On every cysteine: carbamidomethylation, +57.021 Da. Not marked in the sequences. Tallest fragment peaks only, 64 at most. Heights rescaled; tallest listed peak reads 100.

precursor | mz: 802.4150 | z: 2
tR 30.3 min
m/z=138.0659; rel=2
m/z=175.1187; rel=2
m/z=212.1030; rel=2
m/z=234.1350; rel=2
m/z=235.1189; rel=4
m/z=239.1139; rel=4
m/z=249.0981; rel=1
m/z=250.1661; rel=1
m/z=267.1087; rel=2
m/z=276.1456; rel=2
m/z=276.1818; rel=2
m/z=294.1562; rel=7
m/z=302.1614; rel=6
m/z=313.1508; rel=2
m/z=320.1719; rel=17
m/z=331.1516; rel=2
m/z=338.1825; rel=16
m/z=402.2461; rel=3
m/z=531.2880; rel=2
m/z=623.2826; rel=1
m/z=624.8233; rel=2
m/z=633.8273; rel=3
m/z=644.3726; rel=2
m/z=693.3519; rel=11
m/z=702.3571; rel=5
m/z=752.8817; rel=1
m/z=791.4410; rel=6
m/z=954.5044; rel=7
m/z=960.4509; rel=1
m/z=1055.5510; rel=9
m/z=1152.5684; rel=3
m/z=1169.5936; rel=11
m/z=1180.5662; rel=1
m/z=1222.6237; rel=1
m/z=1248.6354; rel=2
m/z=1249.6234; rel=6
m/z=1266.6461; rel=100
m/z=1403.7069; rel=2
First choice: VTHPNTYFIENIR (prob. 99%)
Molecular formula: C73H110N20O21 | Share of listed intensity explained: 88% | From protein: Uncharacterized protein (Fjoh_4600, A5FB20) | Location: 173-185 | Precursor neutral mass: 1602.815 Da | Order not shown by the fragments: N11-I12
Interpreted peaks: 175.1187 -> y1 | 212.1030 -> int. PN | 235.1189 -> int. HP | 239.1139 -> int. TH | 313.1508 -> int. PNT | 320.1719 -> b3-H2O | 338.1825 -> b3 | 402.2461 -> y3 | 531.2880 -> y4 | 623.2826 -> int. PNTYF | 624.8233 -> y10-H2O^2+ | 633.8273 -> y10^2+ | 644.3726 -> y5 | 693.3519 -> y11-H2O^2+ | 702.3571 -> y11^2+ | 752.8817 -> y12^2+ | 791.4410 -> y6 | 954.5044 -> y7 | 960.4509 -> b8 | 1055.5510 -> y8 | 1152.5684 -> y9-NH3 | 1169.5936 -> y9 | 1248.6354 -> y10-H2O | 1249.6234 -> y10-NH3 | 1266.6461 -> y10 | 1403.7069 -> y11

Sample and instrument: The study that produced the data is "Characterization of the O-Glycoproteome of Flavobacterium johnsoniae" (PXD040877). Taxon: Flavobacterium johnsoniae UW101. The sample: strain: UW101; extract: SDS-PAGE gel bands, trypsin digest. The proteins were cleaved with trypsin. The instrument was Orbitrap Fusion Lumos.